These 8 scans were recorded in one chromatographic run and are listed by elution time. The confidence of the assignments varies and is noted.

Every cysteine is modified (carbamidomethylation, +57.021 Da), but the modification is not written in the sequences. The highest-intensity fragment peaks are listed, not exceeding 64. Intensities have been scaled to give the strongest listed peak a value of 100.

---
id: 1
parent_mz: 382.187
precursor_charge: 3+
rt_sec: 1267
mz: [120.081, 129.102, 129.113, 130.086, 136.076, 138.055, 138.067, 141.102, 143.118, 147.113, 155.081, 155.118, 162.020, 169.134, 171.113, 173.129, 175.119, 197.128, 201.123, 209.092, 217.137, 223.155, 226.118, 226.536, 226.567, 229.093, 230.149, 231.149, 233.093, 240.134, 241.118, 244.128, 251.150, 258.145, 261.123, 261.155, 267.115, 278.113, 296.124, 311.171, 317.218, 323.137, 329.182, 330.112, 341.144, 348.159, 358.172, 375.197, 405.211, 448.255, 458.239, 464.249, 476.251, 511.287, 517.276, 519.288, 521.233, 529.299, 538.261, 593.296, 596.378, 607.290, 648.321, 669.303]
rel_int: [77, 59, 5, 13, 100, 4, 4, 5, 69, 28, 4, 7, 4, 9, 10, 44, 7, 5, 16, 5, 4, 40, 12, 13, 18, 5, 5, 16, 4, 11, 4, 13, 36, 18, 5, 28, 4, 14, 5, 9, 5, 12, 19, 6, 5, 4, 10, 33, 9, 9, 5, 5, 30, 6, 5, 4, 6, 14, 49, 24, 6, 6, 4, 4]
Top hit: KEAFMYNNK (confidence 99%)
Fragment matches: 147.113: y(1) | 261.155: y(2) | 375.197: y(3) | 538.261: y(4) | 669.303: y(5) | 258.145: b(2) | 329.182: b(3) | 476.251: b(4) | 607.290: b(5) | 129.102: y(1)-H2O | 130.086: y(1)-NH3 | 244.128: y(2)-NH3 | 358.172: y(3)-NH3 | 521.233: y(4)-NH3 | 261.123: y(4)-NH3++ | 240.134: b(2)-H2O | 241.118: b(2)-NH3 | 311.171: b(3)-H2O | 458.239: b(4)-H2O | 230.149: a(2) | 448.255: a(4) | 229.093: int(NN) | 278.113: int(YN) | 120.081: F immonium | 136.076: Y immonium

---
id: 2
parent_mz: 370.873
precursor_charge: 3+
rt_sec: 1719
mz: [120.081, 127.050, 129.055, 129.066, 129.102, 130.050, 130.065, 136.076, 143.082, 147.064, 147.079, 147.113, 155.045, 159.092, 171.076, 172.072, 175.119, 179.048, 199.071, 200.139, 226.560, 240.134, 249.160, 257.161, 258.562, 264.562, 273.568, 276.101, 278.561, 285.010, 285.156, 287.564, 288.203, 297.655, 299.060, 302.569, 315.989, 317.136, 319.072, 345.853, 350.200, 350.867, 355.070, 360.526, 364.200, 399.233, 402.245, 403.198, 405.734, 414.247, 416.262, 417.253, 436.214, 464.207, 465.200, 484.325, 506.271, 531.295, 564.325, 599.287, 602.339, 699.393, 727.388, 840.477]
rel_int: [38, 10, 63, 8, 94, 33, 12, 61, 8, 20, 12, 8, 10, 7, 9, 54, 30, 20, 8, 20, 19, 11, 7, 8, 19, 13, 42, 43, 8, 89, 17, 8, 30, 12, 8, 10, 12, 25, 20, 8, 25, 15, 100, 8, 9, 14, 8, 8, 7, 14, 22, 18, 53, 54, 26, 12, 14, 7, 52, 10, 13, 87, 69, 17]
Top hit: VGNLYFNRK (confidence 95%)
Fragment matches: 147.113: y(1) | 417.253: y(3) | 564.325: y(4) | 727.388: y(5) | 364.200: y(5)++ | 840.477: y(6) | 506.271: y(8)++ | 129.102: a(2) | 285.156: int(GNL) | 120.081: F immonium | 136.076: Y immonium

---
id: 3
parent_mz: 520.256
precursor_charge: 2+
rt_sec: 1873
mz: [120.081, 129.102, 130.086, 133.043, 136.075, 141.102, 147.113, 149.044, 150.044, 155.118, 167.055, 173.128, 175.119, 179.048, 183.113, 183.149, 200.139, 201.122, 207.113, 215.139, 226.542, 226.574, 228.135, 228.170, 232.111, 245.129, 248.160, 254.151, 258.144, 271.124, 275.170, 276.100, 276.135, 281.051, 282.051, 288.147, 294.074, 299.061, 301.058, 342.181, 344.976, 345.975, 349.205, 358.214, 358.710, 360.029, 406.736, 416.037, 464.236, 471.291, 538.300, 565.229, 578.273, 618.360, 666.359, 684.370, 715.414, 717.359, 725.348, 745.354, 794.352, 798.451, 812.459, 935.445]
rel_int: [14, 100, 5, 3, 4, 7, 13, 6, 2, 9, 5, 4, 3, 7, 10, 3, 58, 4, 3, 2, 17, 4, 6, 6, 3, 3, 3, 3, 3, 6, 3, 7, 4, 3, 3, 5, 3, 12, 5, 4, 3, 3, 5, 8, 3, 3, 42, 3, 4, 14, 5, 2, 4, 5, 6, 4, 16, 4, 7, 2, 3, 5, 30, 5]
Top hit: NISFNDTTK (confidence 95%)
Fragment matches: 147.113: y(1) | 248.160: y(2) | 349.205: y(3) | 464.236: y(4) | 578.273: y(5) | 725.348: y(6) | 228.135: b(2) | 129.102: y(1)-H2O | 130.086: y(1)-NH3 | 200.139: a(2) | 120.081: F immonium

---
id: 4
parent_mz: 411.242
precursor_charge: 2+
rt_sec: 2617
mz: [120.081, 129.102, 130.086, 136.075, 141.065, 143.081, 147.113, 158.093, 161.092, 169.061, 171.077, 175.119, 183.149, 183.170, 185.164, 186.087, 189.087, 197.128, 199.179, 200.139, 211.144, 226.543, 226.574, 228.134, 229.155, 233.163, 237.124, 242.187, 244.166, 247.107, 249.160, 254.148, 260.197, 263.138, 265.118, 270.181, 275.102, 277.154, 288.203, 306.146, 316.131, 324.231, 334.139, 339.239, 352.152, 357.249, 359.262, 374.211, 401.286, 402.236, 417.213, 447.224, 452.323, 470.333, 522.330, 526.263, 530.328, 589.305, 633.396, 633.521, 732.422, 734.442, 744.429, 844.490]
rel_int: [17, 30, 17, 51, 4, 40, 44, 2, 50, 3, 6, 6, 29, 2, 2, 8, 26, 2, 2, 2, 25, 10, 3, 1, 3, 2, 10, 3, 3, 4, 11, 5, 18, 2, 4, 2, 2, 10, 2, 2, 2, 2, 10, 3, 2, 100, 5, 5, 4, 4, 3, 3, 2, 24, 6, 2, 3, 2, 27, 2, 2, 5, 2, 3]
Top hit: STYLPIK (confidence 99%)
Fragment matches: 147.113: y(1) | 260.197: y(2) | 357.249: y(3) | 470.333: y(4) | 633.396: y(5) | 734.442: y(6) | 189.087: b(2) | 352.152: b(3) | 129.102: y(1)-H2O | 130.086: y(1)-NH3 | 242.187: y(2)-H2O | 339.239: y(3)-H2O | 452.323: y(4)-H2O | 171.077: b(2)-H2O | 334.139: b(3)-H2O | 447.224: b(4)-H2O | 161.092: a(2) | 402.236: precursor-H2O++ | 183.149: int(LP-CO) | 211.144: int(LP) | 237.124: int(TY-CO) | 247.107: int(TY-H2O) | 249.160: int(YL-CO) | 265.118: int(TY) | 277.154: int(YL) | 136.075: Y immonium

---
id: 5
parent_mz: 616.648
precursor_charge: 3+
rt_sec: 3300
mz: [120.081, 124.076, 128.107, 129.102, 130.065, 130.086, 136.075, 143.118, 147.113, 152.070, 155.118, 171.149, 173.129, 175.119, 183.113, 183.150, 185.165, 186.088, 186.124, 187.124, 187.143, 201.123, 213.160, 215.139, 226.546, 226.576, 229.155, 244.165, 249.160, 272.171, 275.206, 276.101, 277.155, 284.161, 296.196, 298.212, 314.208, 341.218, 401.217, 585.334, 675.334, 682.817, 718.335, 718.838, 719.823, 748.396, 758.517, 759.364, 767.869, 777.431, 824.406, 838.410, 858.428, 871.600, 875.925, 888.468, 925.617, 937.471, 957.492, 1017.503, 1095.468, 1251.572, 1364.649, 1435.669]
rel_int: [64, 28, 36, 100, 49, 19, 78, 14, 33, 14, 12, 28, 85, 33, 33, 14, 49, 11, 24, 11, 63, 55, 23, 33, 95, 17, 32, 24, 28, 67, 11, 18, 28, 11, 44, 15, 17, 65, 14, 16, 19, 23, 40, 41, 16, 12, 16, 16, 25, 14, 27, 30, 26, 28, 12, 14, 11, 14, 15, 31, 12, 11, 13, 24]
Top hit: VTLVANENYW[+31.9898]REPPK (confidence 80%)
Fragment matches: 147.113: y(1) | 244.165: y(2) | 341.218: y(3) | 682.817: y(10)++ | 1435.669: y(11) | 718.335: y(11)++ | 767.869: y(12)++ | 824.406: y(13)++ | 201.123: b(2) | 314.208: b(3) | 129.102: y(1)-H2O | 130.086: y(1)-NH3 | 759.364: y(12)-NH3++ | 183.113: b(2)-H2O | 296.196: b(3)-H2O | 173.129: a(2) | 136.075: Y immonium | 718.838: y(11)++ M+1

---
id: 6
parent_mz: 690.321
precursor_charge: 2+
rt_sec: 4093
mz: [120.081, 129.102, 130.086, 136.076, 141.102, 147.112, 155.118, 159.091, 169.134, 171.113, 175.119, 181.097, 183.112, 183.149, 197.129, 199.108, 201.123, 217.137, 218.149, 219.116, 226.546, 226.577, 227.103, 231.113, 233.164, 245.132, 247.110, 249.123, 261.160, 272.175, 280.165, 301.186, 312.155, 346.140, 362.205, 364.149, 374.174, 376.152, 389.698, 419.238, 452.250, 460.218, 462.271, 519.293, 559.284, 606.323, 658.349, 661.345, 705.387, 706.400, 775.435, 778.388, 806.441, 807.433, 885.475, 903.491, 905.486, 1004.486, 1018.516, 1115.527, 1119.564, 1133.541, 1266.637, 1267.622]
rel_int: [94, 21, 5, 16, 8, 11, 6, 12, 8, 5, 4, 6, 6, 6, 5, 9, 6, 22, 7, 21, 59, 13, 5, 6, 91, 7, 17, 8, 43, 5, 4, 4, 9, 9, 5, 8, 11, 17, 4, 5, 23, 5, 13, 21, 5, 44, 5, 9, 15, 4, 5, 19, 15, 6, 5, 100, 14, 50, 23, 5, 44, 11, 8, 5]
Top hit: M[+15.9949]VEPEPFDRPF (confidence 25%)
Fragment matches: 419.238: y(3) | 778.388: y(6) | 389.698: y(6)++ | 1004.486: y(8) | 1133.541: y(9) | 247.110: b(2) | 376.152: b(3) | 1115.527: y(9)-H2O | 183.112: b(2)-CH4SO | 312.155: b(3)-CH4SO | 219.116: a(2) | 374.174: int(EPF) | 120.081: F immonium

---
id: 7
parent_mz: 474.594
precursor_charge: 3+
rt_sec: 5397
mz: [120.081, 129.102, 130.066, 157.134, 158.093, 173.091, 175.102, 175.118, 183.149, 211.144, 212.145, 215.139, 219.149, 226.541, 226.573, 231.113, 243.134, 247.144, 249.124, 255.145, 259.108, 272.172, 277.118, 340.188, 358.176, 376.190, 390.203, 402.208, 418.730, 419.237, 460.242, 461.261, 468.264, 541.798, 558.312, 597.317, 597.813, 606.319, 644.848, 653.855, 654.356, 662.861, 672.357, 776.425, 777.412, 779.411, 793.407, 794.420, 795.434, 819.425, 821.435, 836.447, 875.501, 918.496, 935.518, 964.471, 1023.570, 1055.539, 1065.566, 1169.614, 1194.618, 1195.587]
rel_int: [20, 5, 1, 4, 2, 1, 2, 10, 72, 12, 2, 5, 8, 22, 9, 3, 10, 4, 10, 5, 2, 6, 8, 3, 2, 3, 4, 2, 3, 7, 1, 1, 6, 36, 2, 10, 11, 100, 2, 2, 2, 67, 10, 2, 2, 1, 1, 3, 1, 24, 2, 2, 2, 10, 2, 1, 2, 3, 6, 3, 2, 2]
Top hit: PIEFVFNRFPR (confidence 99%)
Fragment matches: 175.118: y(1) | 272.172: y(2) | 419.237: y(3) | 836.447: y(6) | 418.730: y(6)++ | 935.518: y(7) | 468.264: y(7)++ | 541.798: y(8)++ | 606.319: y(9)++ | 662.861: y(10)++ | 211.144: b(2) | 340.188: b(3) | 158.093: y(1)-NH3 | 255.145: y(2)-NH3 | 402.208: y(3)-NH3 | 558.312: y(4)-NH3 | 672.357: y(5)-NH3 | 819.425: y(6)-NH3 | 918.496: y(7)-NH3 | 1065.566: y(8)-NH3 | 1194.618: y(9)-NH3 | 597.317: y(9)-H2O++ | 597.813: y(9)-NH3++ | 653.855: y(10)-H2O++ | 654.356: y(10)-NH3++ | 183.149: a(2) | 215.139: int(IE-CO) | 219.149: int(FV-CO) | 243.134: int(IE) | 247.144: int(FV) | 249.124: int(EF-CO) | 259.108: int(EF-H2O) | 277.118: int(EF) | 390.203: int(IEF) | 120.081: F immonium | 212.145: b(2) M+1

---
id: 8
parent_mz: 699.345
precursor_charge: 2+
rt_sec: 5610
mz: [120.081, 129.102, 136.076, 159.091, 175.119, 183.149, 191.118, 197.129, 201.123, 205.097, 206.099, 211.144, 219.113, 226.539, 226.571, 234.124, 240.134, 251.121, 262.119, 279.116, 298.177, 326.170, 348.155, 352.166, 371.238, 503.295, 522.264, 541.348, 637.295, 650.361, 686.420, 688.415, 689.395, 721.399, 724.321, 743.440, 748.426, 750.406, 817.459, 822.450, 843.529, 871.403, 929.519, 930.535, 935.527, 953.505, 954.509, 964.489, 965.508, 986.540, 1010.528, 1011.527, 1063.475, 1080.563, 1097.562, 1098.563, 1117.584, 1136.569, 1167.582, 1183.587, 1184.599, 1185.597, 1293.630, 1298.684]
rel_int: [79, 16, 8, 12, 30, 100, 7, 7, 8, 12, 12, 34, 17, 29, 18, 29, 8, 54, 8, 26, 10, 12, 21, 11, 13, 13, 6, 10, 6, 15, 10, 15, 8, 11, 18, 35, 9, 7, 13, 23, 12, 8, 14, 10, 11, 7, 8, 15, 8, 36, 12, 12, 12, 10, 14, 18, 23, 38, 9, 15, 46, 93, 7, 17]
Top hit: NFGDFEFGLPVR (confidence 85%)
Fragment matches: 175.119: y(1) | 371.238: y(3) | 541.348: y(5) | 688.415: y(6) | 817.459: y(7) | 1136.569: y(10) | 262.119: b(2) | 234.124: a(2) | 120.081: F immonium

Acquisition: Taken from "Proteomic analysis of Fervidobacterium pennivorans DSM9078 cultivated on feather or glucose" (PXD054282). The sample derives from Fervidobacterium pennivorans DSM 9078. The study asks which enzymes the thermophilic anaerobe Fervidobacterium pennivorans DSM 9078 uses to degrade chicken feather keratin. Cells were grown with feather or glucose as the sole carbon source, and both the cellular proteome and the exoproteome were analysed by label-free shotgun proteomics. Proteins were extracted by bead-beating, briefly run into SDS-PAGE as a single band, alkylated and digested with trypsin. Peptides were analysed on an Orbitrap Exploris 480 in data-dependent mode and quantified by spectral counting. Sample details: strain: DSM 9078; genome: CP003260. Proteins were digested with trypsin. MS instrument: Orbitrap Exploris 480.